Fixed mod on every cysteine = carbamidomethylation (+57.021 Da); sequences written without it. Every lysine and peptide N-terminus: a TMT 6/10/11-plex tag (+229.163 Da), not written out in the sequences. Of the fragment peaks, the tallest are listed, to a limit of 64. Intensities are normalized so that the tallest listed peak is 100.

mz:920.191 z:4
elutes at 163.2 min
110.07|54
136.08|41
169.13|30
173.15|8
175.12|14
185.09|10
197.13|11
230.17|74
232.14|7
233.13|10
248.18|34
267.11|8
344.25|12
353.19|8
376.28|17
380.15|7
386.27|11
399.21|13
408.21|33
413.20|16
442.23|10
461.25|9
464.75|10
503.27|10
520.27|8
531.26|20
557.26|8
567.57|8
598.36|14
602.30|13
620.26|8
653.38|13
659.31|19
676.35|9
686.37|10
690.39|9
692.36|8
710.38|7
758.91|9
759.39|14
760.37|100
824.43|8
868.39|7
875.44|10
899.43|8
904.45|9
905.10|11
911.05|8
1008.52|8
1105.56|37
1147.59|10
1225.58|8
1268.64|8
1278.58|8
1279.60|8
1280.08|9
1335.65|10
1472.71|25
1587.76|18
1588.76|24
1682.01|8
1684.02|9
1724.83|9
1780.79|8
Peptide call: DGEAGM[Oxidation]TLTYDPTTAALHN[Deamidated]GFYPSPYSIATNR - good
Mods: oxidation on M6 and deamidation on N19; Explained intensity: 51%; Backbone bonds with an ion: 12 of 31; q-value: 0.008; Protein: RNA-binding motif, single-stranded-interacting protein 1 (Rbms1, Q91W59); Position in protein: 247-278; Protein's organism: Mus musculus
Peak identities:
110.07 imm. H
136.08 imm. Y
175.12 y1
185.09 int(PS)
230.17 tag ion
380.15 int(TYD)
442.23 int(PTTAA)
461.25 y4
503.27 a3
531.26 b3
602.30 b4
760.37 y21+++
824.43 y7
904.45 y8-NH3
1008.52 y9
1105.56 y10
1268.64 y11
1278.58 b22-NH3++
1472.71 y13
1587.76 y14
1588.76 y14 iso1
1724.83 y15

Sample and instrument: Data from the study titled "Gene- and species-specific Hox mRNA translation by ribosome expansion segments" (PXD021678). The sample analysed here came from Mus musculus. Recorded for this sample: strain: C3H/10T1/2; material: cell lysate; extract: 4xS1m aptamer RNA pulldown, RNase A eluate. Proteolysis: trypsin. Fragmentation was carried out by HCD, with LTQ Orbitrap Elite as the instrument.